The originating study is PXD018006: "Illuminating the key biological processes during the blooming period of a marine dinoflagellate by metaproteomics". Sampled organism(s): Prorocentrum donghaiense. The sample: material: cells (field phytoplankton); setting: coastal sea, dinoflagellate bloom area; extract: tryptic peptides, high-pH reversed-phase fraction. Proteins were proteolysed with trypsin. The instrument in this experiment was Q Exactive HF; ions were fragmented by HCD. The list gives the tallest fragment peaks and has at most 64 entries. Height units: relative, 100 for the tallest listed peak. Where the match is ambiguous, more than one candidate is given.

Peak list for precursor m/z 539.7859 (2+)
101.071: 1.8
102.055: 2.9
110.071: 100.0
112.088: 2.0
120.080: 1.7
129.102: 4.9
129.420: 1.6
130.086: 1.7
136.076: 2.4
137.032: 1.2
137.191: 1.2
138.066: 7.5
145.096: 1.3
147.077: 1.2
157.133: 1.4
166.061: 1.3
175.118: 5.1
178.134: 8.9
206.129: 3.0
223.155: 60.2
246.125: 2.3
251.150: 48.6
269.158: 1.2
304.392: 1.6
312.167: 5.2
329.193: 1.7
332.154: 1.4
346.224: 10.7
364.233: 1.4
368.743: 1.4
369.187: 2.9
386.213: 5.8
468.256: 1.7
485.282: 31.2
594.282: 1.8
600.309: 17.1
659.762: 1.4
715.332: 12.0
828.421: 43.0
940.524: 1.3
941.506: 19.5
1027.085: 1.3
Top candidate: HLLDDVGPGR (99%)
Modifications: none
Chemical formula: C46H75N15O15
Monoisotopic mass: 1077.5567 Da
Share of listed intensity explained: 87%
Bonds covered: 8 of 9
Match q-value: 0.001
Observed mass: 1077.557 Da
What each peak is: 175.118 is y1, 329.193 is y3, 386.213 is y4, 485.282 is y5, 600.309 is y6, 715.332 is y7, 828.421 is y8, 941.506 is y9, 251.150 is b2, 364.233 is b3, 594.282 is b5, 312.167 is y3-NH3, 369.187 is y4-NH3, 468.256 is y5-NH3, 346.224 is b3-H2O, 223.155 is a2, 110.071 is immonium H, 112.088 is immonium R-NH3